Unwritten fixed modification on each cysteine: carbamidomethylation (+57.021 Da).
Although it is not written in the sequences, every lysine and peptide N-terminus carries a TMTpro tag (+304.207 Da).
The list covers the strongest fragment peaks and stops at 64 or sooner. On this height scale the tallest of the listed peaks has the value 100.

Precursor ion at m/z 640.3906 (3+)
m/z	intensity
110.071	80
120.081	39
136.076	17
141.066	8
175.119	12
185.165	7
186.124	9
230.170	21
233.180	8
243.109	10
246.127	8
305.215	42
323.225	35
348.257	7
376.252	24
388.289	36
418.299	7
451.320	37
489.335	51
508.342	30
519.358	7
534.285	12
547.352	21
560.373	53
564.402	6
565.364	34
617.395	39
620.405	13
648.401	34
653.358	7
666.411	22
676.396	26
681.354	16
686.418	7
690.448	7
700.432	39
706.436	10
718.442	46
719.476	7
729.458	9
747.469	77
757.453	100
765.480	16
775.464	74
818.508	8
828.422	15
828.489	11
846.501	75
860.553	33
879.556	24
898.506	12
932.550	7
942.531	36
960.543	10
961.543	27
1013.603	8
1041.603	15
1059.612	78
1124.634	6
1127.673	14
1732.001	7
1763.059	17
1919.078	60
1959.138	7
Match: no reliable match

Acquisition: The sample was sourced from Rattus norvegicus. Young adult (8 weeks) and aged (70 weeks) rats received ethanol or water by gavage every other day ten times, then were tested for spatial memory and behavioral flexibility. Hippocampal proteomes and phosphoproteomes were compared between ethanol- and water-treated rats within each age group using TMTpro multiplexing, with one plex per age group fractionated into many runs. The sample: material: hippocampus; time: young adult (8 weeks old at start); tmt mix: ethanol gavage and water gavage rats; fraction: 13. The sample was digested using trypsin. Data acquired on Q Exactive HF.